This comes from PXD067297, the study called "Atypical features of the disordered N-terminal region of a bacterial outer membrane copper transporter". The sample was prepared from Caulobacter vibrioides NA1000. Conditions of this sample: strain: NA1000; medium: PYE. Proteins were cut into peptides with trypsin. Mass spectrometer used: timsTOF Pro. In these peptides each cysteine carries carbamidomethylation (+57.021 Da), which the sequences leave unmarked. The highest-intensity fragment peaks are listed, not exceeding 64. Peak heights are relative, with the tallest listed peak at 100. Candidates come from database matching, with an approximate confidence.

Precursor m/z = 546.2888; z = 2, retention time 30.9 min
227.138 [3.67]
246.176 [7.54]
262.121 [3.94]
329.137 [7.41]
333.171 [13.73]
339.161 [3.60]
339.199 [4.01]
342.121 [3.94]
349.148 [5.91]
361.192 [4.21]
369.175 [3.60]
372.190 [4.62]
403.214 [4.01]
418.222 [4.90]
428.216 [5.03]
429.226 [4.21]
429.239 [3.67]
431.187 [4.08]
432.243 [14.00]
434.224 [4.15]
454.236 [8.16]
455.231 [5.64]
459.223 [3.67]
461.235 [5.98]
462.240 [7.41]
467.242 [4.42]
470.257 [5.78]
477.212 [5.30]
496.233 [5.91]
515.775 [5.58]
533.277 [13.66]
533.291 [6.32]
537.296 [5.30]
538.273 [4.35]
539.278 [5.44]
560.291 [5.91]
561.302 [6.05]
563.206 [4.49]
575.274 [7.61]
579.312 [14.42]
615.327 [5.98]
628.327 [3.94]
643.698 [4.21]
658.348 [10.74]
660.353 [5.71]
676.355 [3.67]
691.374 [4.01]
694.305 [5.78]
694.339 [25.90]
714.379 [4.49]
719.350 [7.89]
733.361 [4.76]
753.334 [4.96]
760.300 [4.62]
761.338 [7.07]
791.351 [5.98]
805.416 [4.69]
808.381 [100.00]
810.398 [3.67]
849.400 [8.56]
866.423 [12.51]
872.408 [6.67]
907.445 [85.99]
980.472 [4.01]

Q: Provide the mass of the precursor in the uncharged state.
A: The value is 1090.563 Da, the product of (m/z − 1.00728) and 2.

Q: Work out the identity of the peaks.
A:
333.17	y3
339.16	y6-NH3++
432.24	y4
454.24	y8++
496.23	b5-NH3
579.31	y5
694.34	y6
791.35	y7-NH3
808.38	y7
907.45	y8

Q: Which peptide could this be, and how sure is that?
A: {"ALVNDFVGQ[+0.9840]K": "98%"}

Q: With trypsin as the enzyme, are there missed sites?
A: Missed sites: 0.

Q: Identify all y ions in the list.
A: y3, y4, y5, y6, y7 and y8.

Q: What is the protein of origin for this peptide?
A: Methylglutaconyl-CoA hydratase (CCNA_02251, A0A0H3CA75), residues 231 to 240.

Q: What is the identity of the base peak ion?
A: What appears at m/z 808.381 is y7, namely the last 7 residues (NDFVGQK), charge 1+.